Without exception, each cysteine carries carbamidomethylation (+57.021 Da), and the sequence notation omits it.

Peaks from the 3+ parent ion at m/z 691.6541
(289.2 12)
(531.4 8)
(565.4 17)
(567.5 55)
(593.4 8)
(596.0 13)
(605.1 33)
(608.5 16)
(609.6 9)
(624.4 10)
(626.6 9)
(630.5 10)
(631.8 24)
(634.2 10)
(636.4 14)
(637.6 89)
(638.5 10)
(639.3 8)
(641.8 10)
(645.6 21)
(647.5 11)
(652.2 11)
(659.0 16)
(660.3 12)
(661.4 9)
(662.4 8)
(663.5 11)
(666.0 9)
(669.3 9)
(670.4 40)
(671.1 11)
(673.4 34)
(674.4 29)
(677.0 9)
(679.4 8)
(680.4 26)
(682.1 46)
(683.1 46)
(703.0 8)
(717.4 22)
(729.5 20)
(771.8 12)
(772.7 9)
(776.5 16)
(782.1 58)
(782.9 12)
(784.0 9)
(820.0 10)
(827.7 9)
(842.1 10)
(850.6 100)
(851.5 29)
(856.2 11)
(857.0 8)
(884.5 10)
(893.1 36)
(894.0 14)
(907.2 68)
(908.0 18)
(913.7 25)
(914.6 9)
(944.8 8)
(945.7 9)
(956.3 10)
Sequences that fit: {"YPLHENERENMEIENR": "near certain"}
Modifications: none | Error: +1.1 ppm | Matched intensity: 40% | Observed mass: 2071.940 Da
Peak annotations:
| m/z | ion |
|---|---|
| 850.6 | y13 2+ |
| 637.6 | y15 3+ |
| 907.2 | y14 2+ |
| 782.1 | y12 2+ |
| 567.5 | y13 3+ |
| 893.1 | b14 2+ |
| 605.1 | y14 3+ |
| 717.4 | y11 2+ |
| 660.3 | y5 or y10 2+ |
| 771.8 | b12 2+ |
| 289.2 | y2 |
| 641.8 | b10 2+ |
| 531.4 | y4 |

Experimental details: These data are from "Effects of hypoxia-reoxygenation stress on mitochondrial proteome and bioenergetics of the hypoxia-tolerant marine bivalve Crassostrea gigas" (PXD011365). Taxon: Magallana gigas. Sample conditions: material: gill mitochondria; extract: phosphoprotein-enriched mitochondrial proteins. Proteins were subjected to digestion with trypsin. These are CID spectra. Fragments were measured at unit resolution, so match them within 0.5 m/z.